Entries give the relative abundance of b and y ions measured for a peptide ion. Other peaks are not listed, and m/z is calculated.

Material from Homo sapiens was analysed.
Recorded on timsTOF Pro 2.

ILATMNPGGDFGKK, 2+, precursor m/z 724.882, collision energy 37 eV
275.2078; 45 = y2
298.2125; 14 = b3
399.2602; 29 = b4
479.2976; 71 = y4
530.3007; 100 = b5
594.3246; 14 = y5
644.3436; 29 = b6
651.3461; 14 = y6
708.3675; 77 = y7
805.4203; 70 = y8
919.4632; 67 = y9
1050.5037; 62 = y10
1151.5514; 15 = y11
1222.5885; 33 = y12
1302.6511; 60 = b13

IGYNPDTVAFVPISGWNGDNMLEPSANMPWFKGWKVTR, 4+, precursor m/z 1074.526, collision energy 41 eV
448.2191; 73 = b4
503.3300; 54 = y4
854.4431; 42 = y14(2+)
860.4149; 66 = b8
902.9694; 73 = y15(2+)
931.4520; 28 = b9
967.4907; 100 = y16(2+)
1024.0327; 33 = y17(2+)
1078.5204; 68 = b10
1089.5530; 72 = y18(2+)
1146.5745; 52 = y19(2+)
1177.5887; 68 = b11
1232.5986; 72 = y21(2+)
1289.6201; 29 = y22(2+)
1304.7262; 13 = y10
1387.7256; 54 = b13
1411.1705; 13 = y24(2+)
1454.6865; 58 = y25(2+)
1531.7792; 28 = b15
1559.7549; 29 = y27(2+)
1609.2892; 15 = y28(2+)
1682.8234; 28 = y29(2+)

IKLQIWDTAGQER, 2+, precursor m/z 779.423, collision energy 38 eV
304.1616; 44 = y2
355.2704; 53 = b3
483.3289; 12 = b4
489.2416; 51 = y4
560.2787; 51 = y5
596.4130; 100 = b5
661.3264; 71 = y6
776.3533; 33 = y7
962.4326; 68 = y8
998.5670; 11 = b8
1075.5167; 58 = y9
1316.6593; 23 = y11

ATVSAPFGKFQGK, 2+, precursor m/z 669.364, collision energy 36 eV
479.2613; 61 = y4
607.3562; 84 = y5
664.3777; 39 = y6
811.4461; 87 = y7
908.4988; 77 = y8
979.5359; 20 = y9
1066.5680; 100 = y10
1165.6365; 20 = y11

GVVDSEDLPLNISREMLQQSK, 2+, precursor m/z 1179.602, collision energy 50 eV
362.2034; 26 = y3
702.2941; 100 = b7
815.3781; 76 = b8
1025.5150; 24 = b10
1139.5579; 26 = b11
1543.8260; 26 = y13
1656.9102; 24 = y14